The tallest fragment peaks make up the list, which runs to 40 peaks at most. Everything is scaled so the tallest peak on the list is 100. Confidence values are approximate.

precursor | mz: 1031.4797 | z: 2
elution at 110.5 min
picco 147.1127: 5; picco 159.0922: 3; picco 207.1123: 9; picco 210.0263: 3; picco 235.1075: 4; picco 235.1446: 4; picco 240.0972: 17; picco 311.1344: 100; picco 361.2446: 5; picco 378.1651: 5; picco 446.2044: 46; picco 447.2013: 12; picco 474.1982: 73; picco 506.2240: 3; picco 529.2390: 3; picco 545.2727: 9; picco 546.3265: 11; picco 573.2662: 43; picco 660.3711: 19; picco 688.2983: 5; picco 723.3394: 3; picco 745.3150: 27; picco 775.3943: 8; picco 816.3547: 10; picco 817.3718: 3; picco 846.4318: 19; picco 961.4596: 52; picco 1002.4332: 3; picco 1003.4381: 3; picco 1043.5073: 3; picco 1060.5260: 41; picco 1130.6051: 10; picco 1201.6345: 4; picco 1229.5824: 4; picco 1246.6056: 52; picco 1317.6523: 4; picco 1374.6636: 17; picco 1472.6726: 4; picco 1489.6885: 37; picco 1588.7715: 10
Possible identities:
1) (-17.03)-QQAYVDGAWVDADNGQTIK 99%
Modified residues: cyclisation to pyroglutamate on the N-terminus
Bond coverage: 15 of 18
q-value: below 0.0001
Species: Pseudomonas aeruginosa
Precursor neutral mass: 2060.945 Da
Labelled peaks: y1 = 147.11, imm(W) = 159.09, AY-CO internal = 207.11, AY internal = 235.11, b2 = 240.10, b3 = 311.13, y3 = 361.24, YVD internal = 378.17, a4 = 446.20, b4 = 474.20, a5 = 545.27, y5 = 546.33, b5 = 573.27, y6 = 660.37, b6 = 688.30, b7 = 745.32, y7 = 775.39, b8 = 816.35, y8 = 846.43, y9 = 961.46, b9 = 1002.43, b9 13C = 1003.44, y10-NH3 = 1043.51, y10 = 1060.53, y11-NH3 = 1229.58, y11 = 1246.61, y12 = 1317.65, y13 = 1374.66, y14-NH3 = 1472.67, y14 = 1489.69, y15 = 1588.77

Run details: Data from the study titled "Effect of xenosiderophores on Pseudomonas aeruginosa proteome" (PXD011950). The sample was prepared from Pseudomonas aeruginosa PAO1. The proteins had been digested by trypsin. Instrument for these spectra: Q Exactive.